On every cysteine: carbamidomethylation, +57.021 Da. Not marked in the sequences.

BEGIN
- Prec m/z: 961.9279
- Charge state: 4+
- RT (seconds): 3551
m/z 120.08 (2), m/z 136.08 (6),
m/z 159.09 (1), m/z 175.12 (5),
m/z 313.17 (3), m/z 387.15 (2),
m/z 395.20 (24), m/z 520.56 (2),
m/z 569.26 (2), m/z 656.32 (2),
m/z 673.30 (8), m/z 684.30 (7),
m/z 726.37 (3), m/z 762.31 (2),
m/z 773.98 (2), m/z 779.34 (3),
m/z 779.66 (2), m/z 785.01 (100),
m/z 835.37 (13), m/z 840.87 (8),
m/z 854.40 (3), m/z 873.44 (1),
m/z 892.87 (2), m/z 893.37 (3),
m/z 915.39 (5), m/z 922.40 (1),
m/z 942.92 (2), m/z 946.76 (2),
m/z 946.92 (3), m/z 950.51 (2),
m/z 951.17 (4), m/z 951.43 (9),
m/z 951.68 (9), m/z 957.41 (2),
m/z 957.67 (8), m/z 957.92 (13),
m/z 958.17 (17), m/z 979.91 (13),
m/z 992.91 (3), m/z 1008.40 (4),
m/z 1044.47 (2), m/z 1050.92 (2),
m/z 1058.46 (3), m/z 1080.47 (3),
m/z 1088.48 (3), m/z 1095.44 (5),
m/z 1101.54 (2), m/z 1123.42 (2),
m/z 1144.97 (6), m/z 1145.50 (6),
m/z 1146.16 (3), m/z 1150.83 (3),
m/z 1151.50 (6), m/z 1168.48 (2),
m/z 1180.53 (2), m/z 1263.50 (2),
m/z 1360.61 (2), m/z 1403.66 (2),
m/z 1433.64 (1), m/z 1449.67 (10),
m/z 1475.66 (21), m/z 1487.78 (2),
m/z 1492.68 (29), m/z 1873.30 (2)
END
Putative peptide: [Carbamyl]-RGGPPFAFVEFEDPRDAEDAVYGRDGYDYDGYR (prob. 0.90)
PTMs: carbamylation on the N-terminus
Formula: C171H234N46O57
Calculated monoisotopic mass: 3843.6826 Da
Precursor error: -0.0 ppm
Matched intensity: 70%
Bonds covered: 14 of 32
Protein's organism: Homo sapiens
Neutral mass: 3843.682 Da
Residues whose order the peaks leave open: R1-P4, P5-A7, V9-E10, F11-D13, P14-D16, A20-R24, G26-D28, Y29-D30, G31-Y32
Marked peaks: 785.01 y20 3+, 1492.68 b13, 395.20 y3, 1475.66 b13-NH3, 958.17 p-NH3 4+ 2nd isotope, 835.37 y14 2+, 957.92 p-NH3 4+ isotope, 957.67 p-NH3 4+, 673.30 y5, 684.30 PRDAED internal, 1145.50 y29 3+, 136.08 immonium Y, 175.12 y1, 915.39 y23 3+, 1008.40 y8, 1088.48 b19 2+, 726.37 b7, 893.37 y15 2+ isotope, 1150.83 b30 3+, 992.91 y17 2+, 1101.54 b10, 892.87 y15 2+, 120.08 immonium F, 1123.42 y9, 957.41 y16 2+, 387.15 AEDA internal, 1168.48 y20-NH3 2+, 873.44 b8

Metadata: The sample material stems from Homo sapiens. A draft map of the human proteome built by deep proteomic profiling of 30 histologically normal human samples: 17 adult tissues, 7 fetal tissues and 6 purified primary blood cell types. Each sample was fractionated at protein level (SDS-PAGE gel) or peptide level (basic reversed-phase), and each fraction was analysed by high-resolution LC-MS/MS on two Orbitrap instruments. Conditions of this sample: clinical group: histologically normal; time: fetal; material: testis; extract: basic reversed-phase peptide fractionation; method: basic reversed-phase fractionation, LTQ Orbitrap Elite; fraction: 05. Cleaved with trypsin. MS2 fragmentation method: HCD.